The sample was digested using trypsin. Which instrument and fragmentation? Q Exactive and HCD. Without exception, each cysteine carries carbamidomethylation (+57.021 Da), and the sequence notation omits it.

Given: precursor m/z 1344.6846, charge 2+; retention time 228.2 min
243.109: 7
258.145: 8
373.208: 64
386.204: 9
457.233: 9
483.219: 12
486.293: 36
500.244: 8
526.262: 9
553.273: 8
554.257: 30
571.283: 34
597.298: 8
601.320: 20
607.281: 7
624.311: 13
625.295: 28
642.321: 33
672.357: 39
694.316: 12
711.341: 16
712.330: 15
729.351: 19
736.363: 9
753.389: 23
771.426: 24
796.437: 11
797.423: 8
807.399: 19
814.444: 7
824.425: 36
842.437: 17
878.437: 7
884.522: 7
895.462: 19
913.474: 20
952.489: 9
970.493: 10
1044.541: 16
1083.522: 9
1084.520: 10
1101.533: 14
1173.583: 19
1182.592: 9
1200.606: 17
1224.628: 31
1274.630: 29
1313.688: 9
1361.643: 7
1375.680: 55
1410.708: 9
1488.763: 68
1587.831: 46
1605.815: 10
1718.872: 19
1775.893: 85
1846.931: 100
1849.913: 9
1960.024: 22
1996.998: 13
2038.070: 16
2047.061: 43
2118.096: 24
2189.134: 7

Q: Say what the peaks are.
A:
| m/z | ion |
|---|---|
| 373.208 | y(3) |
| 486.293 | y(4) |
| 601.320 | y(5) |
| 672.357 | y(6) |
| 771.426 | y(7) |
| 1044.541 | y(9) |
| 1173.583 | y(10) |
| 1274.630 | y(11) |
| 1375.680 | y(12) |
| 1488.763 | y(13) |
| 1587.831 | y(14) |
| 1718.872 | y(15) |
| 1775.893 | y(16) |
| 1846.931 | y(17) |
| 1960.024 | y(18) |
| 2047.061 | y(19) |
| 2118.096 | y(20) |
| 2189.134 | y(21) |
| 258.145 | b(3) |
| 386.204 | b(4) |
| 500.244 | b(5) |
| 571.283 | b(6) |
| 642.321 | b(7) |
| 729.351 | b(8) |
| 842.437 | b(9) |
| 913.474 | b(10) |
| 970.493 | b(11) |
| 1101.533 | b(12) |
| 1200.606 | b(13) |
| 1313.688 | b(14) |
| 483.219 | b(5)-NH3 |
| 553.273 | b(6)-H2O |
| 554.257 | b(6)-NH3 |
| 624.311 | b(7)-H2O |
| 625.295 | b(7)-NH3 |
| 711.341 | b(8)-H2O |
| 712.330 | b(8)-NH3 |
| 824.425 | b(9)-H2O |
| 895.462 | b(10)-H2O |
| 952.489 | b(11)-H2O |
| 1083.522 | b(12)-H2O |
| 1084.520 | b(12)-NH3 |
| 1182.592 | b(13)-H2O |
| 814.444 | a(9) |
| 243.109 | internal QN |

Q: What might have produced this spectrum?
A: SGLQNAASIAGMVLTTECIVADLPEK
ID confidence: 99%